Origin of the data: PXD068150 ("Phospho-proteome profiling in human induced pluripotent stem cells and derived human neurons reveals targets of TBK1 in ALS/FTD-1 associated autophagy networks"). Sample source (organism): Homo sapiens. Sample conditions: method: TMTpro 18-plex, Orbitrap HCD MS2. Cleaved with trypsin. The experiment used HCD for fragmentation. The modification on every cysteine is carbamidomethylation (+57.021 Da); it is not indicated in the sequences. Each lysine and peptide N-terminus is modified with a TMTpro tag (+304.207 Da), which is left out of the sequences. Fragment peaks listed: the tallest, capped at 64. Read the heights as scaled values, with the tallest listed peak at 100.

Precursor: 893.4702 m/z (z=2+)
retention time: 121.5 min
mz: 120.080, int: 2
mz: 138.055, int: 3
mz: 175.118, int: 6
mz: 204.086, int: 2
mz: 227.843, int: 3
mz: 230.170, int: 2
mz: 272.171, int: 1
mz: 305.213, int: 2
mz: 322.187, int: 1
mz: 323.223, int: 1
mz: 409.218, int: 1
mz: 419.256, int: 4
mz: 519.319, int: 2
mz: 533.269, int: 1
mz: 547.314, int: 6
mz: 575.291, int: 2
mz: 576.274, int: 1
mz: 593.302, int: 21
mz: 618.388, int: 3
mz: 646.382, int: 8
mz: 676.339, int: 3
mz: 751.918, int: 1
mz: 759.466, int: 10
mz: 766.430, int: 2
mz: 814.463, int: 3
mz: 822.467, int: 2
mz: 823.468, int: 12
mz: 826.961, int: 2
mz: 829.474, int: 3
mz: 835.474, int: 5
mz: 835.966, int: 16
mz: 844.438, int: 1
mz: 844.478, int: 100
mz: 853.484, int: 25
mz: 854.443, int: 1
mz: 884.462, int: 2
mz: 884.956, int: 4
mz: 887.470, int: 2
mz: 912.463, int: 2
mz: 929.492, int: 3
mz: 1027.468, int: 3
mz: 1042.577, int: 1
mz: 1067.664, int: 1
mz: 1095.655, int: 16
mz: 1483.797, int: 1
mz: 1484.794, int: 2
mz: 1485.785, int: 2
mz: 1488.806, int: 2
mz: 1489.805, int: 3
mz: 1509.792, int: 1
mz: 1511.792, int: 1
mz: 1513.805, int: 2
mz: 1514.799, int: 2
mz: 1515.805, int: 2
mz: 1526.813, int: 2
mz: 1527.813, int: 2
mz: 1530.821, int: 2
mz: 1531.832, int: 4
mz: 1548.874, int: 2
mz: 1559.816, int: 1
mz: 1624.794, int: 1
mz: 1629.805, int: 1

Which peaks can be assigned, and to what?
175.118	y(1)
322.187	y(2)
409.218	y(3)
593.302	y(5)
1027.468	y(8)
419.256	b(1)
547.314	b(2)
646.382	b(3)
759.466	b(4)
575.291	y(5)-H2O
576.274	y(5)-NH3
676.339	y(6)-H3PO4
929.492	y(8)-H3PO4
1042.577	y(9)-H3PO4
1095.655	b(7)-H3PO4
519.319	a(2)
618.388	a(3)
844.478	precursor-H3PO4²⁺
884.462	precursor-H2O²⁺
884.956	precursor-NH3²⁺
120.080	immonium F
305.213	intact tag

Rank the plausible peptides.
{"NQVIPRT[+79.9663]PSSFR": 0.99}

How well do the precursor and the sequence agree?
Calculation gives m/z 893.4702, hence an error of 0.0 ppm.